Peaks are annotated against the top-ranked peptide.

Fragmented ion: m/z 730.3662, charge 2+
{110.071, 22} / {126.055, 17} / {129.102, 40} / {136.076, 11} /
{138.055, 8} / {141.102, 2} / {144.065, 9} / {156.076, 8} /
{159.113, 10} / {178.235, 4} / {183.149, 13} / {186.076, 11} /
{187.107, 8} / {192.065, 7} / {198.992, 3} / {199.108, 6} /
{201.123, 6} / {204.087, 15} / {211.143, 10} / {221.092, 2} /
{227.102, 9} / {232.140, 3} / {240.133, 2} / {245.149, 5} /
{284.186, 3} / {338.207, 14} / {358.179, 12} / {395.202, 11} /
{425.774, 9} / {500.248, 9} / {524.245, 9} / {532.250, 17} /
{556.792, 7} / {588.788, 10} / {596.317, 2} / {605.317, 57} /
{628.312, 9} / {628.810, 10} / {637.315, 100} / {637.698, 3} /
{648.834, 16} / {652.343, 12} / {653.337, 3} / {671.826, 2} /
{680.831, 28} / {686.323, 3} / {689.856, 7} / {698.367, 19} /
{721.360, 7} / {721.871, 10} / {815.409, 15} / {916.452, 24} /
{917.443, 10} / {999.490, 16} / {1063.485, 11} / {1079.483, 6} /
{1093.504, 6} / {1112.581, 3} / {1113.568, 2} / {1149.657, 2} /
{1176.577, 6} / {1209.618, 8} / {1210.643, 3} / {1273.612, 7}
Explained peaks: 232.140 y2 +GR; 395.202 y3 +Y; 524.245 y4 +E; 652.343 y5 +K; 815.409 y6 +Y; 916.452 y7 +T; 1063.485 y8 +M(ox); 532.250 y8++; 1176.577 y9 +L; 588.788 y9++; 1273.612 y10 +P; 637.315 y10++; 680.831 y11++ +S; 187.107 b2 +VS; 999.490 y8-CH4SO; 500.248 y8-CH4SO++; 556.792 y9-CH4SO++; 1209.618 y10-CH4SO; 605.317 y10-CH4SO++; 628.312 y10-H2O++; 628.810 y10-NH3++; 648.834 y11-CH4SO++; 671.826 y11-H2O++; 159.113 a2; 698.367 precursor-CH4SO++; 721.360 precursor-H2O++; 183.149 PL-CO internal; 211.143 PL internal; 221.092 YG internal; 358.179 PLM(ox) internal; 136.076 imm(Y)
Likeliest peptide: VSPLM(ox)TYKEYGR [high]
PTMs: oxidation on M5; Monoisotopic mass: 1458.7177 Da; Backbone bonds with an ion: 10 of 11; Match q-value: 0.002; Precursor neutral mass: 1458.718 Da

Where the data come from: Source organism: Diaphorina citri. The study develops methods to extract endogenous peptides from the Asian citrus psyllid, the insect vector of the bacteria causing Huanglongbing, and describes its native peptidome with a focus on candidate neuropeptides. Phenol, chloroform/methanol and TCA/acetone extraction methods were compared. There was no protease digestion in this experiment. MS/MS acquired on Orbitrap Fusion Lumos.